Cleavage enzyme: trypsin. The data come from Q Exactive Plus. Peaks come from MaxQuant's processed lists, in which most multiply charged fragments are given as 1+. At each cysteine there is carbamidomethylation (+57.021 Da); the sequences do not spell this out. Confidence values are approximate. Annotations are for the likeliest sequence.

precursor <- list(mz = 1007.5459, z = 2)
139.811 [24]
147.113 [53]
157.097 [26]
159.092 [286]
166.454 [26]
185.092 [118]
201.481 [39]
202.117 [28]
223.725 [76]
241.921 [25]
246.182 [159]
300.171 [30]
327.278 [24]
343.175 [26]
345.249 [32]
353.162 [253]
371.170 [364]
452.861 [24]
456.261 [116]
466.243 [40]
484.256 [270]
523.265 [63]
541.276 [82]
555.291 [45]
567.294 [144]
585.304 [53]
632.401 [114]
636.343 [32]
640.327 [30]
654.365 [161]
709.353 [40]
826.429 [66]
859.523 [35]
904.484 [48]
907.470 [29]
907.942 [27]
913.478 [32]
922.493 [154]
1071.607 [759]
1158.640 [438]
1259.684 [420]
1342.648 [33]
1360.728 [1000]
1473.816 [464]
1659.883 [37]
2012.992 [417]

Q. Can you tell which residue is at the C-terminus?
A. K, that is, lysine.

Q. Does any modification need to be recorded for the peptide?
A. No, none.

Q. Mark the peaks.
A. 147.113 = y1; 246.182 = y2; 345.249 = y3; 632.401 = y6; 859.523 = y8; 1071.607 = y10; 1158.640 = y11; 1259.684 = y12; 1360.728 = y13; 1473.816 = y14; 1659.883 = y15; 922.493 = y17^2+; 541.276 = b5; 654.365 = b6; 913.478 = y17-H2O^2+; 523.265 = b5-H2O; 636.343 = b6-H2O; 157.097 = internal PS-CO; 185.092 = internal PS; 300.171 = internal WL; 353.162 = internal PSW-H2O; 371.170 = internal PSW; 484.256 = internal PSWL; 585.304 = internal PSWLT; 159.092 = imm W

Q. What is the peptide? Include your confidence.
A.
- VAPSWLTTSPDQVSSLVVK - 0.99

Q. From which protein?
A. Small ribosomal subunit protein uS15 (rps15p, A0A060HM48), residues 21 to 39.

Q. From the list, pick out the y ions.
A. y1, y2, y3, y6, y8, y10, y11, y12, y13, y14, y15 and y17.